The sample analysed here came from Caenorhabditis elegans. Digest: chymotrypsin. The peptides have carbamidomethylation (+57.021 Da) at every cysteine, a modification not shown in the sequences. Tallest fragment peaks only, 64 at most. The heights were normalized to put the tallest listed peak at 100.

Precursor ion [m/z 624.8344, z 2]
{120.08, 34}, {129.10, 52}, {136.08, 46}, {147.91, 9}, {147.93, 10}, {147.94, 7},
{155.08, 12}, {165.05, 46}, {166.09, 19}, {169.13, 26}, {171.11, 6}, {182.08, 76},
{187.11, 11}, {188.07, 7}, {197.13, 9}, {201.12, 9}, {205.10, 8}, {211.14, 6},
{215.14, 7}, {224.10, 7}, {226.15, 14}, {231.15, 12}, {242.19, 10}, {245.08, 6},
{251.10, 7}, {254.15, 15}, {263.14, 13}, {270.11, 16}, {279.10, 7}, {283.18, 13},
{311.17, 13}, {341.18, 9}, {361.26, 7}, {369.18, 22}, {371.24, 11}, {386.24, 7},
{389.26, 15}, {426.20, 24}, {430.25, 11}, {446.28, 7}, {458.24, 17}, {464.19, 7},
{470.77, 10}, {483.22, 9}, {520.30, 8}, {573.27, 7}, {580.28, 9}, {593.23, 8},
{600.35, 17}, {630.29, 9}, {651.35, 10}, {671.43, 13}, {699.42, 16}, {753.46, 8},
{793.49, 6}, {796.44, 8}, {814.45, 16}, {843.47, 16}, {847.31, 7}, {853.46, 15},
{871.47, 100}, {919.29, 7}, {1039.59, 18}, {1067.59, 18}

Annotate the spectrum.
mz,ion
182.08,y(1)
242.19,b(2)
389.26,b(3)
446.28,b(4)
600.35,b(6)
699.42,b(7)
814.45,b(8)
871.47,b(9)
1067.59,b(11)
263.14,y(2)-H2O
371.24,b(3)-H2O
796.44,b(8)-H2O
853.46,b(9)-H2O
361.26,a(3)
671.43,a(7)
843.47,a(9)
1039.59,a(11)
254.15,PGV internal
270.11,DGP internal
311.17,GPGV internal
369.18,PGVD internal
426.20,PGVDG internal
120.08,imm F
136.08,imm Y

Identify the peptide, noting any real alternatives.
KIFGPGVDGPVY (99%)

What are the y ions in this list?
y1.

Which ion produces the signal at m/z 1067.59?
m/z 1067.59 is labelled b(11), which refers to the first 11 residues (KIFGPGVDGPV), charge 1+.

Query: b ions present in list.
b2, b3, b4, b6, b7, b8, b9 and b11.